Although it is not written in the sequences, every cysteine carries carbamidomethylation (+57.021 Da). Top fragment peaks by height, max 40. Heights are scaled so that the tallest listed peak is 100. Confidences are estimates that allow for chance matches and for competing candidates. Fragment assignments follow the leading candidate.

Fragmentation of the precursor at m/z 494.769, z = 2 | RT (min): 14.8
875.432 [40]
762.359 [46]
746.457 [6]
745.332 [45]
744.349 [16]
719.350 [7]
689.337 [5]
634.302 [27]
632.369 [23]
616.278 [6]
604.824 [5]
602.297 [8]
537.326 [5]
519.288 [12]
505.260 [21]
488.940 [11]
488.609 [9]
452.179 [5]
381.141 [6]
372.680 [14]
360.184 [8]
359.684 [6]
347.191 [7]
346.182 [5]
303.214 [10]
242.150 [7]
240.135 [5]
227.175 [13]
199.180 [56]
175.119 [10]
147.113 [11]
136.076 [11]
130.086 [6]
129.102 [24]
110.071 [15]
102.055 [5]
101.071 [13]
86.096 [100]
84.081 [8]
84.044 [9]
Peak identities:
84.044	imm E-H2O
84.081	imm K-NH3
86.096	imm L/I
101.071	imm Q
102.055	imm E
129.102	y1-H2O
130.086	y1-NH3
147.113	y1
199.180	a2
227.175	b2
242.150	internal LQ
347.191	y3
372.680	y7-H2O++
505.260	y5
634.302	y6
744.349	y7-H2O
745.332	y7-NH3
762.359	y7
875.432	y8
Assignment: ILQEGTAEK
Confidence: near certain, 99%
Modifications: none
Calculated monoisotopic mass: 987.5237 Da
Matched intensity: 72%
Bond coverage: 6 of 8
Protein match: Transmembrane protein (TGME49_205360, S8GDT3)
Residues: 1100-1108
Observed mass: 987.523 Da

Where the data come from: The sample derives from Toxoplasma gondii ME49. Conditions of this sample: strain: ME49; extract: in-gel tryptic digest. Digestion protease: trypsin. Measurements were performed with Orbitrap Eclipse as the instrument.